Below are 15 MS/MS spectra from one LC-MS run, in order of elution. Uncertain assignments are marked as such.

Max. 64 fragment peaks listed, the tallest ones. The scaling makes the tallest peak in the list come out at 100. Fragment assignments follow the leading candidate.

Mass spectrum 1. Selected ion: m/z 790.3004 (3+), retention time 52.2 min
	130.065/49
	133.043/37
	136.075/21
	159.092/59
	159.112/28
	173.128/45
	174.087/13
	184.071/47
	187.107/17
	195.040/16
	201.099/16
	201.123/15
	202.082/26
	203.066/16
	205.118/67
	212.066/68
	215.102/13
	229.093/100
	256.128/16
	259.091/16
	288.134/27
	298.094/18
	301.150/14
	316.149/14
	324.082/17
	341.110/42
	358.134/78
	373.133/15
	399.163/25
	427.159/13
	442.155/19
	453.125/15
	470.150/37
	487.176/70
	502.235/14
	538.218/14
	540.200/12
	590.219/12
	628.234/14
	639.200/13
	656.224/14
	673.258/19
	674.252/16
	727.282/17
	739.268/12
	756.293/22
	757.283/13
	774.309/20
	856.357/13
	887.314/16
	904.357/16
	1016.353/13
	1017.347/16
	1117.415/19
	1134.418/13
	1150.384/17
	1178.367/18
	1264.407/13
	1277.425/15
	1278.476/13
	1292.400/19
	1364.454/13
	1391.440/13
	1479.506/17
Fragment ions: y2 +SV 205.118, y7 904.357, y9 +TE 1134.418, b2 +NN 229.093, b3 +E 358.134, b4 +E 487.176, b5 +W 673.258, b6 +T 774.309, y2-H2O 187.107, y3-H2O 301.150, y5-NH3 590.219, y6-NH3 727.282, y7-NH3 887.314, y8-NH3 1016.353, y9-NH3 1117.415, y10-NH3 1277.425, y11-NH3 1364.454, y12-NH3 1479.506, b2-NH3 212.066, b3-NH3 341.110, b4-NH3 470.150, b5-NH3 656.224, b6-H2O 756.293, b6-NH3 757.283, b7-NH3 856.357, b16-NH3++ 1017.347, a2 201.099, int. TV-CO 173.128, int. NS-CO 174.087, int. NS-H2O 184.071, int. TV 201.123, int. NS 202.082, int. DS 203.066, int. VD 215.102, int. EE 259.091, int. WT 288.134, int. C(+57.02)H 298.094, int. TVD 316.149, int. NEE 373.133, int. HC(+57.02)QN 540.200, Imm-C(cam) 133.043, Imm-W 159.092
Top hit: NNEEWTVDSC(+57.02)TEC(+57.02)HC(+57.02)QNSV (confidence 90%)
Modifications: carbamidomethylation on C10, carbamidomethylation on C13 and carbamidomethylation on C15; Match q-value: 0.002; Protein match: Thrombospondin-1 (THBS1, P07996); Cleavage: one end was not made by the enzyme

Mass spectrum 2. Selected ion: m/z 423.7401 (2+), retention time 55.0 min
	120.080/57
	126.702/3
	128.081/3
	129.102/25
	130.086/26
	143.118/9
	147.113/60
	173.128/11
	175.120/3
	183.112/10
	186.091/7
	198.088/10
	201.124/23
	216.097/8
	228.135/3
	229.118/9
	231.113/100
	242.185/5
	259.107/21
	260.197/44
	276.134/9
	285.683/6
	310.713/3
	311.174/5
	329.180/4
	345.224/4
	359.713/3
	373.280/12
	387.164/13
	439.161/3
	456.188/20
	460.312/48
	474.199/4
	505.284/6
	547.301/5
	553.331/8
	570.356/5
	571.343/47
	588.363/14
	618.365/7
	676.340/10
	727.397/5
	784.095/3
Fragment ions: y1 +K 147.113, y2 +L 260.197, y3 +L 373.280, y4 +S 460.312, b2 +(-18.01)-EF 259.107, b3 +Q 387.164, b4 +S 474.199, y1-H2O 129.102, y1-NH3 130.086, y2-H2O 242.185, y5-H2O 570.356, y5-NH3 571.343, y5-H2O++ 285.683, y6-NH3++ 359.713, b4-H2O 456.188, a2 231.113, int. SL-CO 173.128, int. SL-H2O 183.112, int. QS-H2O 198.088, int. SL 201.124, int. QS 216.097, int. FQ 276.134, int. QSL 329.180, Imm-F 120.080
Top hit: (-18.01)-EFQSLLK (confidence 75%)

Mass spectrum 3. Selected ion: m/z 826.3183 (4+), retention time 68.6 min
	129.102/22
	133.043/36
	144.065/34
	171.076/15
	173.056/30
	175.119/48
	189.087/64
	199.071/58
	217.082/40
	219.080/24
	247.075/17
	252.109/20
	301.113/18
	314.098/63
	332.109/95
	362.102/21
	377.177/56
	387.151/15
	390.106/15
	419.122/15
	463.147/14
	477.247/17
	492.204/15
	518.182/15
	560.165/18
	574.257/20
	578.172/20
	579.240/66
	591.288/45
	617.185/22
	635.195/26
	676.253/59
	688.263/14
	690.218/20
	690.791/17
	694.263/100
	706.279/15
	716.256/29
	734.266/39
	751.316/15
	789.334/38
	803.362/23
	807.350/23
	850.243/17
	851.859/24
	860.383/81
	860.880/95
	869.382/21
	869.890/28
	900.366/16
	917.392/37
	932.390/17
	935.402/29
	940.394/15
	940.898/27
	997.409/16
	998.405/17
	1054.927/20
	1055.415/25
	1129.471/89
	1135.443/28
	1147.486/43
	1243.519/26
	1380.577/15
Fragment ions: no assignments
Top hit: none found

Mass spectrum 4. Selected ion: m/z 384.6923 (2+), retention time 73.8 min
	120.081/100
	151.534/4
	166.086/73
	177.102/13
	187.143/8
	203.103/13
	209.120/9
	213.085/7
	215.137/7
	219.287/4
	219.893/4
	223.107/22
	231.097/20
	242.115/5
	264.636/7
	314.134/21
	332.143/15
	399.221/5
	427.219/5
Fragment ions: y1 +F 166.086, y2 +G 223.107, b2 +TE 231.097, b3 +T 332.143, b2-H2O 213.085, b3-H2O 314.134, b4-H2O 427.219, a2 203.103, int. TI-CO 187.143, int. TI 215.137, Imm-F 120.081
Top hit: TETITGF (confidence 95%)
Modifications: none; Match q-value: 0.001; Protein match: Fibronectin (FN1, P02751); Cleavage: one end was not made by the enzyme

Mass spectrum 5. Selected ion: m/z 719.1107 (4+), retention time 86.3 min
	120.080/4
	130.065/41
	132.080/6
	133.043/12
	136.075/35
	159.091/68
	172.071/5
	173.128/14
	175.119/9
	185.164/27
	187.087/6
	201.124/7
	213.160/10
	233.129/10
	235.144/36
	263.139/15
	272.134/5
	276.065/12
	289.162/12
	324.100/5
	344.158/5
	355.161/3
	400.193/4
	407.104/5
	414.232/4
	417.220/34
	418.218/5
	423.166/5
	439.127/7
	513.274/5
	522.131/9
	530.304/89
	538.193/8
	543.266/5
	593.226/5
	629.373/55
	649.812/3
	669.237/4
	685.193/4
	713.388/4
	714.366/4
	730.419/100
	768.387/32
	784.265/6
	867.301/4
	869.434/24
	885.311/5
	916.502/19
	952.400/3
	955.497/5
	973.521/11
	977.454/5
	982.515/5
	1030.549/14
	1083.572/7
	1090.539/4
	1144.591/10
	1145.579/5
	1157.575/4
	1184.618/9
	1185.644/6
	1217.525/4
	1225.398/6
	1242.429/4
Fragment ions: y4 414.232, y7 +PQE 768.387, y8 +T 869.434, y9 +I 982.515, y10 +T 1083.572, y11 +T 1184.618, b2 +IV 213.160, b8 955.497, b10 +MA 1157.575, y5-H2O++ 263.139, y13-NH3++ 714.366, b12-NH3++ 649.812, a2 185.164, int. AGTN 344.158, int. PQE 355.161, Imm-Y 136.075
Top hit: IVQTYHVNMAGTNPYTTITPQEIN(-17.03)GK (confidence 35%)

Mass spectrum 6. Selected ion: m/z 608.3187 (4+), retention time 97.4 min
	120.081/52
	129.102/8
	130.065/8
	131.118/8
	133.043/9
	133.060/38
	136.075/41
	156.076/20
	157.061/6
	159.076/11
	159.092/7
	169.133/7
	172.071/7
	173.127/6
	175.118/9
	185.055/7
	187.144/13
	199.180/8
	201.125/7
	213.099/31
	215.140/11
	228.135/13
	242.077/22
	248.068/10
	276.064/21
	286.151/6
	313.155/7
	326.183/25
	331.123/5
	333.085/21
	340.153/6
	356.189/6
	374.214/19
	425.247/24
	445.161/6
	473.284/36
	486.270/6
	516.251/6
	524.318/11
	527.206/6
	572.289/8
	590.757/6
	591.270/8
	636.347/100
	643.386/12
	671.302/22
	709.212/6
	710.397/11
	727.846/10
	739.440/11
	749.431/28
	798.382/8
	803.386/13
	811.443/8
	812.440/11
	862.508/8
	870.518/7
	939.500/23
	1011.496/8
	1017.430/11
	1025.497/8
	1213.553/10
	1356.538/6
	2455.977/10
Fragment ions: y1 +R 175.118, y3 +QA 374.214, y4 +V 473.284, y5 +Y 636.347, y6 +L 749.431, y7 +L 862.508, b3 +SDQ 331.123, b4 +N 445.161, b9 1017.430, b11 +PV 1213.553, b12++ +Q 671.302, b13++ +L 727.846, b2-H2O 185.055, b5-NH3 527.206, int. QLN 356.189, Imm-Y 136.075
Top hit: SDQNVDSRDPVQLNLLYVQAR (confidence 90%)
Modifications: none; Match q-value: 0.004; Cleavage: one end was not made by the enzyme

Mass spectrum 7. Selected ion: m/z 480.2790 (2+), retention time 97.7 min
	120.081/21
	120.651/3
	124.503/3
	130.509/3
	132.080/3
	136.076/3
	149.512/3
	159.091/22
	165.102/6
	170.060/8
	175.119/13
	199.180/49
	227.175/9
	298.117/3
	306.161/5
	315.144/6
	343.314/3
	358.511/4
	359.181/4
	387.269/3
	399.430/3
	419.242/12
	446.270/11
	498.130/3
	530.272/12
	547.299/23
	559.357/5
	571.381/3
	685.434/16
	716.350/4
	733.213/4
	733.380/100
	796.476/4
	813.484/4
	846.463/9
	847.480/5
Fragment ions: y1 +R 175.119, y2 +M 306.161, y3 +L 419.242, y4 +Q 547.299, y5 +W 733.380, y6 +I 846.463, b2 +LI 227.175, y4-NH3 530.272, y5-NH3 716.350, a2 199.180, int. WQ 315.144, Imm-W 159.091
Top hit: LIWQLMR (confidence 99%)
Modifications: none; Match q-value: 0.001; Protein match: Plastin-2 (LCP1, P13796); Cleavage: one end was not made by the enzyme

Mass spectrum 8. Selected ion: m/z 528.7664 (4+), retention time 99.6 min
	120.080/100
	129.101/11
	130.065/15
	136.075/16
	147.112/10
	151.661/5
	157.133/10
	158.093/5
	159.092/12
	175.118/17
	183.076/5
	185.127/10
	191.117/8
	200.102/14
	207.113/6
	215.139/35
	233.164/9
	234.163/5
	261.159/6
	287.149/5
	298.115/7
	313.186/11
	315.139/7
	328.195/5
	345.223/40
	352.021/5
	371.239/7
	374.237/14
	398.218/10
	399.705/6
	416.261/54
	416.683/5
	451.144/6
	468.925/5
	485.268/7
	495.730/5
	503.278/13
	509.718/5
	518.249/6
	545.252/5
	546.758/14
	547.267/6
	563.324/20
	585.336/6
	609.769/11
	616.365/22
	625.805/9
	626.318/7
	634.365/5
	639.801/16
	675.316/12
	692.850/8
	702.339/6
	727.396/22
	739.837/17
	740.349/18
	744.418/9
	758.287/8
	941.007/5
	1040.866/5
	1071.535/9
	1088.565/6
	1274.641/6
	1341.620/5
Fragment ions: y1 +R 175.118, y3 +GI 345.223, y4 +A 416.261, y5 +F 563.324, y6 +A 634.365, b2 +FL 261.159, b3 +H 398.218, b10++ 518.249, b11++ +G 546.758, b12++ +W 639.801, b13++ +A 675.316, b14++ +E 739.837, y1-NH3 158.093, y3-NH3 328.195, a2 233.164, Imm-F 120.080, Imm-W 159.092
Top hit: FLHGLGDTGHGWAEAFAGIR (confidence 99%)
Modifications: none; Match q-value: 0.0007; Protein match: Acyl-protein thioesterase 1 (LYPLA1, O75608); Cleavage: one end was not made by the enzyme

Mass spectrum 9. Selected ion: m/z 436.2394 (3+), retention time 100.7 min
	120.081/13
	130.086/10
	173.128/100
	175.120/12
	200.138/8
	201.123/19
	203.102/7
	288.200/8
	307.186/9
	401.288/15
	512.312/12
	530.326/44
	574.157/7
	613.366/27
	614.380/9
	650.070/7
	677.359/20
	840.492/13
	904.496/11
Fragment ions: y1 +R 175.120, y2 +L 288.200, y3 +I 401.288, y4 +E 530.326, y5 +M(+15.99) 677.359, y7 +NI 904.496, b2 +SL 201.123, y4-H2O 512.312, y5-CH4SO 613.366, y7-CH4SO 840.492, a2 173.128, int. TT 203.102
Top hit: SLTTNIM(+15.99)EILR (confidence 99%)
Modifications: oxidation on M7; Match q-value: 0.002; Protein match: Fibrinogen alpha chain (FGA, P02671); Cleavage: one end was not made by the enzyme

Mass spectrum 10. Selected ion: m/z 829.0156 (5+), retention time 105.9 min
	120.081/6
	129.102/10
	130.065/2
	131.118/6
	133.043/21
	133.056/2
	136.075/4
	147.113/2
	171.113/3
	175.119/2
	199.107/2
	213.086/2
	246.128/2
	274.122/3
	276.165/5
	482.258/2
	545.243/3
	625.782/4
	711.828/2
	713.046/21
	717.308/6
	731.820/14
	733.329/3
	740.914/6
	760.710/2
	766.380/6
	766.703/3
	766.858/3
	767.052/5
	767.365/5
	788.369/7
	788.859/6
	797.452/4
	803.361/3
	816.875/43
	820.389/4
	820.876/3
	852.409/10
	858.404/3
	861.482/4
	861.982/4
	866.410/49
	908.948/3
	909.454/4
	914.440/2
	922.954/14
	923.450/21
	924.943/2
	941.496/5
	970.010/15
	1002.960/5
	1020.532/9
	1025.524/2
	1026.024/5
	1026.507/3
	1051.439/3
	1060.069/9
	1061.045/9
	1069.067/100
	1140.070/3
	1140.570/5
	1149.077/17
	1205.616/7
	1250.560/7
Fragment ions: y1 +R 175.119, y12++ 740.914, y13++ +L 797.452, y14++ +Q 861.482, y15++ +C(+57.02) 941.496, y16++ +G 970.010, y17++ +T 1020.532, y18++ +P 1069.067, y18+++ 713.046, y19++ +C(+57.02) 1149.077, y19+++ 766.380, y20++ +L 1205.616, y27+++ 1026.507, b12 1250.560, b12++ 625.782, b14++ +PD 731.820, b15++ +L 788.369, b16++ +G 816.875, b17++ +V 866.410, b18++ +L 922.954, b19++ +C(+57.02) 1002.960, y18-H2O++ 1060.069, y19-H2O++ 1140.070, y19-NH3++ 1140.570, b9-H2O 852.409, b18-NH3++ 914.440, int. LG 171.113, int. PT 199.107, int. PD 213.086, int. C(+57.02)L-CO 246.128, int. C(+57.02)L 274.122, int. PDLGV 482.258, Imm-C(cam) 133.043, y14++ isotope 861.982, b18++ isotope 923.450
Top hit: KAPDAGGC(+57.02)LH(+57.02)ADPDLGVLC(+57.02)PTGC(+57.02)QLQEALLQQERPIR (confidence 30%)

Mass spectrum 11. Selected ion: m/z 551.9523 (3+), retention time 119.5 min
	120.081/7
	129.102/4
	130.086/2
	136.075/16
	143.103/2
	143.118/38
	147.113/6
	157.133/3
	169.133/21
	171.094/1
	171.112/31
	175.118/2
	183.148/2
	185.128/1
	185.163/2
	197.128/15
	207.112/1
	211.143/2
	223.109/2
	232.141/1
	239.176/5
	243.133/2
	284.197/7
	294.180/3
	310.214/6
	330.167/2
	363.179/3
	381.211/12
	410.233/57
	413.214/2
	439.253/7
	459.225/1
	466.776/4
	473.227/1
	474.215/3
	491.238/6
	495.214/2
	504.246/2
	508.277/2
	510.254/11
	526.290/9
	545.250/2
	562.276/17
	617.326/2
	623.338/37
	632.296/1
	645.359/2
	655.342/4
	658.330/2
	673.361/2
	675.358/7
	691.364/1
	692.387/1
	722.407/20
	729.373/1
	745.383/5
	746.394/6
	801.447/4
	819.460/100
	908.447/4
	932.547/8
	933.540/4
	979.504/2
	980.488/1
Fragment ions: y1 +R 175.118, y2 +G 232.141, y3 +M 363.179, y4 +Q 491.238, y5 +A 562.276, y6 +L 675.358, y7 +A 746.394, b5 504.246, b6 +I 617.326, b8 +AG 745.383, b9 +Y 908.447, y4-H2O 473.227, y4-NH3 474.215, y5-NH3 545.250, y6-NH3 658.330, y7-NH3 729.373, a2 223.109, Imm-Y 136.075
Top hit: SYT(-18.01)VAIAGYALAQMGR (confidence 40%) or S(-18.01)YTVAIAGYALAQMGR (confidence 25%)
Localization is not certain.

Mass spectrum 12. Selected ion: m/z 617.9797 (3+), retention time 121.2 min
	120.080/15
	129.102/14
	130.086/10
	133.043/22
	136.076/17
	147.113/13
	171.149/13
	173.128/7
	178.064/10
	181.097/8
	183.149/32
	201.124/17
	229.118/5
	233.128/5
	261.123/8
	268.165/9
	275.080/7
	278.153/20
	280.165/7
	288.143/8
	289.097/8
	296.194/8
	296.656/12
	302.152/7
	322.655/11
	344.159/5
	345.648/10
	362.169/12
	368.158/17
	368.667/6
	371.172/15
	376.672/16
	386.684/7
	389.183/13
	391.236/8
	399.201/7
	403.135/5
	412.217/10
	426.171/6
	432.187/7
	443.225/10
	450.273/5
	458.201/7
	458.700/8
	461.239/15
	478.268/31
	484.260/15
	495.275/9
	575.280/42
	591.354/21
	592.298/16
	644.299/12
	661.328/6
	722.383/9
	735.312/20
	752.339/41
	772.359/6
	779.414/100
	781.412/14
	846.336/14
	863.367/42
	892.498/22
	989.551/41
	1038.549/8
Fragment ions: y1 +K 147.113, y2 +M 278.153, y3 +L 391.236, y4 +S 478.268, y5 +I 591.354, y7 +GM 779.414, y8 +L 892.498, y9 +P 989.551, y9++ 495.275, b2 +YP 261.123, b3 +T 362.169, b4 +V 461.239, b5 +N 575.280, b6 +C(+57.02) 735.312, b7 +Q 863.367, y1-H2O 129.102, y1-NH3 130.086, b3-H2O 344.159, b4-H2O 443.225, b7-NH3 846.336, a2 233.128, int. TV-CO 173.128, int. TV 201.124, int. PLG 268.165, int. NC(+57.02) 275.080, int. C(+57.02)Q 289.097, int. LGM 302.152, int. GMIS 389.183, int. NC(+57.02)Q 403.135, int. PTVN 412.217, Imm-C(cam) 133.043, Imm-Y 136.076
Top hit: YPTVNC(+57.02)QPLGMISLMK (confidence 95%) or PYTVNC(+57.02)QPLGMISLMK (confidence 5%)
The peaks leave doubt about the order of one residue pair.
Modifications: carbamidomethylation on C6; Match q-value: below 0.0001; Protein match: Kininogen-1 (KNG1, P01042); Cleavage: one end was not made by the enzyme

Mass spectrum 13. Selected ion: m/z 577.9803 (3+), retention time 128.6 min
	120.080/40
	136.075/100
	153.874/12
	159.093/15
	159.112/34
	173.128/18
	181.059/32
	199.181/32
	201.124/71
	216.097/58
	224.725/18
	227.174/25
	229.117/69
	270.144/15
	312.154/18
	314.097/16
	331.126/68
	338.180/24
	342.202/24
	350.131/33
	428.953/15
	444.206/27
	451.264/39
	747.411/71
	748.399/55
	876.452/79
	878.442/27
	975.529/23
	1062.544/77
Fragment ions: y2 +YR 338.180, y3 +I 451.264, y6 +NT(-18.01)V 747.411, y7 +E 876.452, y8 +V 975.529, y9 +S 1062.544, b2 +SQ 216.097, b3 +D 331.126, b4 +I 444.206, b3-NH3 314.097, int. LS-CO 173.128, int. IL-CO 199.181, int. LS 201.124, int. IL 227.174, int. DI 229.117, int. DIL 342.202, Imm-Y 136.075
Top hit: SQDILLSVENT(-18.01)VIYR (confidence 85%)
Modifications: dehydration on T11; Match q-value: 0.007; Protein match: Vitamin K-dependent protein S (PROS1, P07225)

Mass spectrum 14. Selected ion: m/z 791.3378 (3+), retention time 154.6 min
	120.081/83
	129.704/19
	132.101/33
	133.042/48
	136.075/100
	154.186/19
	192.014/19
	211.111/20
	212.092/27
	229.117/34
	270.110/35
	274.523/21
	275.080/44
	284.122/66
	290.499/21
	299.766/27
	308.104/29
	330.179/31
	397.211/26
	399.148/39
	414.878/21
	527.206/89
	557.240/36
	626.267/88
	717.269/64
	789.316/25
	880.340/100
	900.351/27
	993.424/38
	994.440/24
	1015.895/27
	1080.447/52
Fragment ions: y1 +I 132.101, b3 +DPA 284.122, b4 +L 397.211, b5 +C(+57.02) 557.240, b6 +C(+57.02) 717.269, b7 +Y 880.340, b8 +L 993.424, b9 +S 1080.447, y2-NH3 229.117, int. PGD 270.110, int. NC(+57.02) 275.080, int. C(+57.02)F 308.104, Imm-F 120.081, Imm-C(cam) 133.042, Imm-Y 136.075
Top hit: DPALC(+57.02)C(+57.02)YLSPGDEQVNC(+57.02)FNI (confidence 90%)
Modifications: carbamidomethylation on C5, carbamidomethylation on C6 and carbamidomethylation on C17; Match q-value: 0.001; Protein match: Extracellular matrix protein 1 (ECM1, Q16610); Cleavage: one end was not made by the enzyme

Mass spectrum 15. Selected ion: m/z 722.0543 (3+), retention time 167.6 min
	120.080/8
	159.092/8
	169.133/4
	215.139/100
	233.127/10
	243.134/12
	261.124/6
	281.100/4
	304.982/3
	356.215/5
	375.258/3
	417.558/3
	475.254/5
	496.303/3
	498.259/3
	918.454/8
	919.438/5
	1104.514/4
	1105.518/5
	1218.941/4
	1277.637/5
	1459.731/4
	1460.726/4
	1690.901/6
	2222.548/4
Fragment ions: y2 +PV 215.139, y4 +PY 475.254, b2 +EL 243.134, b3 +L 356.215, b10 1277.637, b12-H2O 1459.731, b12-NH3 1460.726, int. PY-CO 233.127, int. PY 261.124, Imm-F 120.080, Imm-W 159.092
Top hit: ELLWGYRDPFLSLVPYPV (confidence 90%)
Modifications: none; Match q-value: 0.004; Protein match: Platelet glycoprotein 4 (CD36, P16671); Cleavage: one end was not made by the enzyme

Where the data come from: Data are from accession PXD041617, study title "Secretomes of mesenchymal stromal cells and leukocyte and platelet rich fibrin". The origin of the sample is Homo sapiens. The study compares the secreted proteome of human bone marrow mesenchymal stromal cells with that of leukocyte- and platelet-rich fibrin, an established growth-factor therapy, in the context of wound healing and regeneration. Conditioned media from three donors per group were analysed by label-free quantitative proteomics, with an additional pooled sample per group. Conditioned media (48 h supplement-free culture or L-PRF), 3 kDa ultrafiltration, BCA assay, 10 µg protein trypsin digested; 0.5 µg peptides on Ultimate 3000 nano-LC with Orbitrap Exploris 480, label-free quantitation. The sample: material: L-PRF conditioned medium; extract: conditioned medium, 3 kDa ultrafiltration. The digest was prepared with trypsin. Ion dissociation was performed by HCD.